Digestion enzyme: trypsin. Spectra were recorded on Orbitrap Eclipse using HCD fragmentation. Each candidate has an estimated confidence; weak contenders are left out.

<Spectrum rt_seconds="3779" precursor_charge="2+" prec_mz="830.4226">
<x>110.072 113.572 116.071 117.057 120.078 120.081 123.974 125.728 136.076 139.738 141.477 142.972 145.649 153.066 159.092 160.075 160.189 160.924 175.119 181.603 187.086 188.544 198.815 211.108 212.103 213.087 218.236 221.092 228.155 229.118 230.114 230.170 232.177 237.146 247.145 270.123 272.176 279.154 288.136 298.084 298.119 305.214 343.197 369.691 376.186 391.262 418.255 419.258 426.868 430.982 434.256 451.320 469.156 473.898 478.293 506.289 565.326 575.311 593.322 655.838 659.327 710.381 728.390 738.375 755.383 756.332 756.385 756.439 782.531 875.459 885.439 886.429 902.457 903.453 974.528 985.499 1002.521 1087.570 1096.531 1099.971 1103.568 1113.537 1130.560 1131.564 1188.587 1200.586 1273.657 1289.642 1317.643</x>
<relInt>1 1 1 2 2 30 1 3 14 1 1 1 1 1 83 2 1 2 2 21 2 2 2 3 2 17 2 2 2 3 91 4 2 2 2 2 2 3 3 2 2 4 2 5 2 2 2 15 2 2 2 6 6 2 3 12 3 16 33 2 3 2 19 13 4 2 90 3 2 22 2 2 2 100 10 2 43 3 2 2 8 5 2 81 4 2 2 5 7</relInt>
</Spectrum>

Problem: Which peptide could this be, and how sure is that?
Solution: [+304.2071]-NSSYFVEWIPN
P(correct): 0.99
Lower-ranked matches: none

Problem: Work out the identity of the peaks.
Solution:
y2 230.114
y3 343.197
b1 419.258
b2 506.289
b3 593.322
b4 756.385
b5 903.453
b6 1002.521
b7 1131.564
b8 1317.643
y2-H2O 212.103
y2-NH3 213.087
b3-H2O 575.311
b4-H2O 738.375
b5-H2O 885.439
b5-NH3 886.429
b6-NH3 985.499
a1 391.262
a2 478.293
a3 565.326
a4 728.390
a5 875.459
a6 974.528
a7 1103.568
a8 1289.642
internal VE-H2O 211.108
internal VE 229.118
internal FV 247.145
internal FVE 376.186
immonium F 120.081
immonium Y 136.076
immonium W 159.092
tag ion 305.214

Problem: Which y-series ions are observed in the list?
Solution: y2 and y3.

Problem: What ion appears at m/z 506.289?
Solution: That's b2 at m/z 506.289, in other words the first 2 residues (NS), charge 1+.